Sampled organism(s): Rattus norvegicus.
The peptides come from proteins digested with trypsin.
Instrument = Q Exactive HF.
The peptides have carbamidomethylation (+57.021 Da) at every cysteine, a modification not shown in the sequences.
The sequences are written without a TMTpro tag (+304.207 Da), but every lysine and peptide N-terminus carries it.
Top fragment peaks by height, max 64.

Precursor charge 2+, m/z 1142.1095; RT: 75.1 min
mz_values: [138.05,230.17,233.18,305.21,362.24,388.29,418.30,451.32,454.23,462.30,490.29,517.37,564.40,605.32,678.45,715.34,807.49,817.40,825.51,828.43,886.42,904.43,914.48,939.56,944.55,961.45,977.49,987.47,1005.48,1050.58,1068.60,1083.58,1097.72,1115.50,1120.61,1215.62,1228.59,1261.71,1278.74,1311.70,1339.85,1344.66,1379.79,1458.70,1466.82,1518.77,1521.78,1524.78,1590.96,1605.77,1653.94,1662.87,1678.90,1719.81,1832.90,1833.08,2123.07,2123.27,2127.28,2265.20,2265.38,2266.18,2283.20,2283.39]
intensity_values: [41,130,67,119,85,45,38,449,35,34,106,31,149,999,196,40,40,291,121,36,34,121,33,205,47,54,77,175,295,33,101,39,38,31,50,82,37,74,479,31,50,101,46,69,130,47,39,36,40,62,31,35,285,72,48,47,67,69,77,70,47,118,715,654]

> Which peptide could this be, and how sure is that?
GQDPDSTPLENFNIK
P(correct): 0.99

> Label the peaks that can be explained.
tag ion at 305.21 | b1 at 362.24 | y1 at 451.32 | int. PLEN at 454.23 | a2 at 462.30 | b2 at 490.29 | y2 at 564.40 | b3 at 605.32 | y3 at 678.45 | int. PLENFN at 715.34 | b5 at 817.40 | y4 at 825.51 | b6-H2O at 886.42 | b6 at 904.43 | y5 at 939.56 | a7 at 977.49 | b7-H2O at 987.47 | b7 at 1005.48 | y6-H2O at 1050.58 | y6 at 1068.60 | b9 at 1215.62 | y8-NH3 at 1261.71 | y8 at 1278.74 | b10 at 1344.66 | y9 at 1379.79 | b11 at 1458.70 | y10 at 1466.82 | b12 at 1605.77 | y12 at 1678.90 | b13 at 1719.81 | b14 at 1832.90 | prec at 2283.20

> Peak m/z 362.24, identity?
Assignment for m/z 362.24: b1, i.e. the first residue (G), charge 1+.